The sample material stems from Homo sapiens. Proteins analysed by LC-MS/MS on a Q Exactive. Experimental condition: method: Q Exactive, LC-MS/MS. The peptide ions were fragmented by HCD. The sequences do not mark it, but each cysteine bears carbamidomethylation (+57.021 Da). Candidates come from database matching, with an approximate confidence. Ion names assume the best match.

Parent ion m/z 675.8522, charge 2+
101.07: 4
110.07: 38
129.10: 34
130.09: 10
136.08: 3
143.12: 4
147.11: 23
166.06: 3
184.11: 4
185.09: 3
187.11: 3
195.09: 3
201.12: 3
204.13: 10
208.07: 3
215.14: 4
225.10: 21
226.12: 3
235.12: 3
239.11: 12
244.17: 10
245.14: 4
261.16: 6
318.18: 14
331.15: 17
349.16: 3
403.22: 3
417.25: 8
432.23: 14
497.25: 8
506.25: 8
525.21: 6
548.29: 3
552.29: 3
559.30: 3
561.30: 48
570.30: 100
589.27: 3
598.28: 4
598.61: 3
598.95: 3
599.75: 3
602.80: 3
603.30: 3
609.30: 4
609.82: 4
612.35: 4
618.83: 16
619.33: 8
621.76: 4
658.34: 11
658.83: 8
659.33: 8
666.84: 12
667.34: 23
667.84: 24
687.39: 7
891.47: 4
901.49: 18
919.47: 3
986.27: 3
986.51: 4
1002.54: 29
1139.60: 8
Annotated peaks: 570.30 -> y10 2+, 561.30 -> y10-H2O 2+, 110.07 -> H immonium, 129.10 -> y1-H2O, 1002.54 -> y9, 667.84 -> p-NH3 2+ isotope, 147.11 -> y1, 667.34 -> p-NH3 2+, 901.49 -> y8, 331.15 -> b3-H2O, 618.83 -> y11 2+, 432.23 -> y4, 666.84 -> p-H2O 2+, 239.11 -> internal-HT, 130.09 -> y1-NH3, 204.13 -> y2, 1139.60 -> y10, 687.39 -> y6, 609.82 -> y11-H2O 2+, 184.11 -> a2, 201.12 -> internal-TV, 349.16 -> b3, 235.12 -> internal-PH, 919.47 -> b8, 187.11 -> y2-NH3, 603.30 -> b11 2+ isotope, 602.80 -> b11 2+
Rank 1: NPHTVDRVPMGK [99%]
PTMs: none
Formula: C57H95N19O17S
Monoisotopic mass: 1349.6874 Da
Backbone bonds with an ion: 8 of 11